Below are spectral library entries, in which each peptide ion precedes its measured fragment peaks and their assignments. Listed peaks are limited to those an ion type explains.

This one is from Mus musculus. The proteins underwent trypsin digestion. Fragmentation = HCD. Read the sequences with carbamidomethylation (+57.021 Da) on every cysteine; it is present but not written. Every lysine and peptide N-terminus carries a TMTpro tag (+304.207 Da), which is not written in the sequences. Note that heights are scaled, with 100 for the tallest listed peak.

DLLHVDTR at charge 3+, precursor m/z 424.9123
158.092	8	y1-NH3
175.119	33	y1
209.140	9	internal HV-CO
237.134	6	internal HV
259.140	4	y2-NH3
276.167	100	y2
305.214	23	cleaved tag
314.164	9	y5^2
352.161	9	internal HVD
391.193	12	y3
392.238	5	b4^2
420.241	48	b1
490.262	32	y4
499.287	6	b6^2
505.332	5	a2
533.327	39	b2
618.416	7	a3
627.320	31	y5
646.414	52	b3
740.402	5	y6
Confidence: 0.99

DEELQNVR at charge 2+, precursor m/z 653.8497
158.092	7	y1-NH3
175.119	57	y1
257.161	8	y2-NH3
274.187	9	y2
305.214	5	cleaved tag
371.204	13	y3-NH3
388.230	6	y3
420.241	30	b1
516.289	6	y4
549.284	14	b2
629.372	42	y5
644.844	16	parent-H2O^2
645.336	10	parent-NH3^2
650.332	9	a3
678.326	61	b3
758.415	24	y6
763.417	4	a4
791.410	37	b4
869.447	6	y7-H2O
887.457	100	y7
919.469	28	b5
1005.518	3	a6
1033.512	29	b6
1132.573	14	b7
Confidence: 0.99